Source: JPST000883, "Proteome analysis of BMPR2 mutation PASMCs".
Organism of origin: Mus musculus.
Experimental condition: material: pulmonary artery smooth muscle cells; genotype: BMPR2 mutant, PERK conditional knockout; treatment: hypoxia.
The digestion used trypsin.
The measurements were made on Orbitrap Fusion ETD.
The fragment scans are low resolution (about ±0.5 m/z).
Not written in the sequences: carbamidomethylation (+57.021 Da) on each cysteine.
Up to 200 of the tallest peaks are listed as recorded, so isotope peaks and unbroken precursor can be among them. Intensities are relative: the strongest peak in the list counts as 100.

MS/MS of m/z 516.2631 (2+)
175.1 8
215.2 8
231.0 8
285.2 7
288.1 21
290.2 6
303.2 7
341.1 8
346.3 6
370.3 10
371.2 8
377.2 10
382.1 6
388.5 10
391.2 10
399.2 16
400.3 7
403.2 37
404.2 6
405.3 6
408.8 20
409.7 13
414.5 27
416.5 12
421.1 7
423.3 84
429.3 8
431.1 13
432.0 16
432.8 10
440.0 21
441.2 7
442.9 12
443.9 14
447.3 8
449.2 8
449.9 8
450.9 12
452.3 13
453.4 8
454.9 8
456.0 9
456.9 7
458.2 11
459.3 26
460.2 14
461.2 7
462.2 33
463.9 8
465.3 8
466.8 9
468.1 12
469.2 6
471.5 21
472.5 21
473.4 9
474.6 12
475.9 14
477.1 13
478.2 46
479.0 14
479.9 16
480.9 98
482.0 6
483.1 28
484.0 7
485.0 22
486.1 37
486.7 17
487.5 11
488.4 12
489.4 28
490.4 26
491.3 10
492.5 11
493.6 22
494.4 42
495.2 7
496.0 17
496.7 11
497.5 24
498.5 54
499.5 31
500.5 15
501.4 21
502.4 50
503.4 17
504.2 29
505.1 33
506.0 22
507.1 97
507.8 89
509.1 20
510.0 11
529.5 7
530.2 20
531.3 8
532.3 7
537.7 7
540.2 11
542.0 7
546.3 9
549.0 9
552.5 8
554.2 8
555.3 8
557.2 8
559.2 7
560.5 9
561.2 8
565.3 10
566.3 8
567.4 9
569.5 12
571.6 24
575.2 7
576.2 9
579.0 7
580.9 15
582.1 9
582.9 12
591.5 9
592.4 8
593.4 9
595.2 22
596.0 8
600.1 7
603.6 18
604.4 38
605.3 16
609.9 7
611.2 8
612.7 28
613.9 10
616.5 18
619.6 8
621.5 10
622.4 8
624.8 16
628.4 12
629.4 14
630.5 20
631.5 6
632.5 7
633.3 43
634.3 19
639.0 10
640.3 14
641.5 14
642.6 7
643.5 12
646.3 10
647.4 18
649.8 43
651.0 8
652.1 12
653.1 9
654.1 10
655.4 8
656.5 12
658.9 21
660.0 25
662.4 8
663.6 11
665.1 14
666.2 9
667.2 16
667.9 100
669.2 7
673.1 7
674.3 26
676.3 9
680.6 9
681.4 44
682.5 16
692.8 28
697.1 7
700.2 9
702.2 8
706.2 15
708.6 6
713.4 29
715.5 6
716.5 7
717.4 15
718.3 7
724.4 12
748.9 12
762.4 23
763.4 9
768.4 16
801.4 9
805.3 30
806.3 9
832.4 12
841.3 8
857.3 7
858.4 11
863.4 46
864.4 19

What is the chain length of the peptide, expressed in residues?
Its length is 9 residues.

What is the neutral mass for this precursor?
1030.512 Da = 2 × (m/z − 1.00728).

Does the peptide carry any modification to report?
None.

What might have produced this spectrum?
APTEMVIDR
Probability: 99%
Other possibilities: none

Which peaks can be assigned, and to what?
480.9 y(8)++
507.1 precursor-H2O++
502.4 y(4)+
863.4 y(7)+
633.3 y(5)+
403.2 y(3)+
762.4 y(6)+
530.2 b(5)+
634.3 y(5)+ M+1
864.4 y(7)+ M+1
503.4 y(4)+ M+1
399.2 b(4)+
629.4 b(6)+
763.4 y(6)+ M+1
175.1 y(1)+
531.3 b(5)+ M+1
857.3 b(8)+
404.2 y(3)+ M+1
290.2 y(2)+

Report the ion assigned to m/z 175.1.
Identity of m/z 175.1: y(1)+ - the last residue (R), charge 1+.

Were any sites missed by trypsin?
No missed cleavages.